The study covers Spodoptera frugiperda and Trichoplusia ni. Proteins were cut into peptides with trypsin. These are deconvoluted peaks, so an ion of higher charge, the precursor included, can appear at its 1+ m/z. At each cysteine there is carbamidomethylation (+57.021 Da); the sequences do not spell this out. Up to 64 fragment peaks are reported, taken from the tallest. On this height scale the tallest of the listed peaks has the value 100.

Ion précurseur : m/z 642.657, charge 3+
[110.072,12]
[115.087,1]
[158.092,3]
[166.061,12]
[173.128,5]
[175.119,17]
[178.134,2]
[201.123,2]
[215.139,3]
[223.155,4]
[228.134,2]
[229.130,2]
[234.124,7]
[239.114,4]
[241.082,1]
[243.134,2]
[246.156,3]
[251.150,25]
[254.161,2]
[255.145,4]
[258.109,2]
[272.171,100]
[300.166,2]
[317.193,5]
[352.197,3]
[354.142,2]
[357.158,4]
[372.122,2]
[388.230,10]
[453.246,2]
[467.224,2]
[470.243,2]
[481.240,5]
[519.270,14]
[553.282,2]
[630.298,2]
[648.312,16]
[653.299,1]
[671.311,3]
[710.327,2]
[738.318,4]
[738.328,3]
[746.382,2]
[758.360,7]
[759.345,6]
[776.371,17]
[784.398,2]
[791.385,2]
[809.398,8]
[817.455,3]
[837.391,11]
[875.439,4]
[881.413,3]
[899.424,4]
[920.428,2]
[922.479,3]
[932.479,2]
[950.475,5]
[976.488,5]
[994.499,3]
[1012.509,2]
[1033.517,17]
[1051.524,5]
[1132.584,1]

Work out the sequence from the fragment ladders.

For precursor m/z 642.657 and charge 3+: neutral mass 1924.949 Da.

y-ion series, C-terminus onward, starting at 19.018 (water plus a proton):
y1 175.119: +156.101 = R
y2 246.156: +71.037 = A
y3 317.193: +71.037 = A
y4 388.230: +71.037 = A
y5 519.270: +131.040 = M
y6 648.312: +129.042 = E
y7 776.371: +128.059 = Q
y8 875.439: +99.068 = V
y9 976.488: +101.049 = T
Step from the final y ion to the whole peptide (MH+): 949.47 = a stretch of undetermined residues

b ladder, starting at 1.007 for a proton, read from the N-terminus:
b2 243.134: +242.127 = a gap that fits E + L/I, or K + N (order open)
b4 481.240: +238.106 = a gap that fits H + T (order open)
b6 738.328: +257.088 = a gap that fits C(+57.02) + P, or E + Q (order open)
b7 837.391: +99.063 = V
b8 950.475: +113.084 = L/I
b9 1051.524: +101.049 = T

Together the steps give [242.127 Da][238.106 Da][257.088 Da]VLTVQEMAAAR, with each open stretch written as its mass. L = Leu or Ile.

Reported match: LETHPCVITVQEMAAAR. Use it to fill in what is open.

242.127: LE, 242.127 by calculation
238.106: TH, 238.107 by calculation
257.088: PC[+57.0215], 257.083 by calculation
The whole peptide comes to 1924.950 Da, against 1924.949 measured.

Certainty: 0.99
Ions assigned: immonium H = 110.072, y1-NH3 = 158.092, internal TV-CO = 173.128, y1 = 175.119, internal TV = 201.123, a2 = 215.139, internal VQ = 228.134, y2-NH3 = 229.130, internal TH = 239.114, b2 = 243.134, y2 = 246.156, internal QE = 258.109, y3-NH3 = 300.166, y3 = 317.193, internal PCV = 357.158, y4 = 388.230, a4 = 453.246, internal PCVI = 470.243, b4 = 481.240, y5 = 519.270, y6-H2O = 630.298, y6 = 648.312, a6 = 710.327, b6 = 738.328, y7-H2O = 758.360, y7-NH3 = 759.345, y7 = 776.371, a7 = 809.398, b7 = 837.391, y8 = 875.439, a8 = 922.479, b8 = 950.475, y9 = 976.488, b9-H2O = 1033.517, b9 = 1051.524, b10-H2O = 1132.584